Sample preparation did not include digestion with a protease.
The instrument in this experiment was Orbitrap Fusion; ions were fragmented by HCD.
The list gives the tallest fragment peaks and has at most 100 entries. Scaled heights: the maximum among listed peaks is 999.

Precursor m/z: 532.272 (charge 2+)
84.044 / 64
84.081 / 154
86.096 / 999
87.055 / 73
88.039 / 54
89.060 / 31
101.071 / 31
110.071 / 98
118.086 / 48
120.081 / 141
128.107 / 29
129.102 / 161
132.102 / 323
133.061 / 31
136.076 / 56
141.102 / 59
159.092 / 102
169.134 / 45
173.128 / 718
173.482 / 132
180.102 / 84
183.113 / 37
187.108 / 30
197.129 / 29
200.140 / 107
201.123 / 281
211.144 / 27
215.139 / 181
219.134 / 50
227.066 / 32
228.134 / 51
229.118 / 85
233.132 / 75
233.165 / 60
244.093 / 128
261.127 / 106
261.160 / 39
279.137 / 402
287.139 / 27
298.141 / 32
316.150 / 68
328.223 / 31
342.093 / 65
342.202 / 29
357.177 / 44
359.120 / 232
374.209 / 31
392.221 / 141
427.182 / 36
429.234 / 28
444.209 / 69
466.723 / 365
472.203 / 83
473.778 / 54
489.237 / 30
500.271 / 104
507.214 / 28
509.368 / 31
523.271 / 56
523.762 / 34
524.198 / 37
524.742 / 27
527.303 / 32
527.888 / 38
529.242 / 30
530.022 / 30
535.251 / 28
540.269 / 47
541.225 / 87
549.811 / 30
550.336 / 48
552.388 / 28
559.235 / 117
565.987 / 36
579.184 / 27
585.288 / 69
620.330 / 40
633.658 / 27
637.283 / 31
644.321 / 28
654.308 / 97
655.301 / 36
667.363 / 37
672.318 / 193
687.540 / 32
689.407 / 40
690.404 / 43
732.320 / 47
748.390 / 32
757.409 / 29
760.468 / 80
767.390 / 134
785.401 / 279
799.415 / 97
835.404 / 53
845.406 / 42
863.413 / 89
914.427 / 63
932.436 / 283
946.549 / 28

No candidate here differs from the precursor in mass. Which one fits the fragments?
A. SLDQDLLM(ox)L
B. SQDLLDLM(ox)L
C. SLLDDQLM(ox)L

The peptide is SLDQDLLM(ox)L (A). The b and y ions that match come to 13 for A, 8 for B and 9 for C.

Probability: 99%
Fragment ions:
y1: 132.10
y2: 279.14
y3: 392.22
y5: 620.33
y6: 748.39
y7: 863.41
b2: 201.12
b3: 316.15
b4: 444.21
b5: 559.24
b6: 672.32
b7: 785.40
b8: 932.44
y2-CH4SO: 215.14
y2-H2O: 261.13
y3-CH4SO: 328.22
y3-H2O: 374.21
y7-CH4SO: 799.42
y7-H2O: 845.41
b2-H2O: 183.11
b3-H2O: 298.14
b4-NH3: 427.18
b5-H2O: 541.23
b6-H2O: 654.31
b7-H2O: 767.39
b8-H2O: 914.43
a2: 173.13
a6: 644.32
a7: 757.41
precursor-CH4SO(2+): 500.27
precursor-H2O(2+): 523.27
precursor-NH3(2+): 523.76
LD internal: 229.12
DQ internal: 244.09
DLL internal: 342.20
LDQ internal: 357.18
DQD internal: 359.12
LDQD internal: 472.20
DLLM(ox) internal: 489.24
immonium Q-NH3: 84.04
immonium L/I: 86.10
immonium D: 88.04
immonium Q: 101.07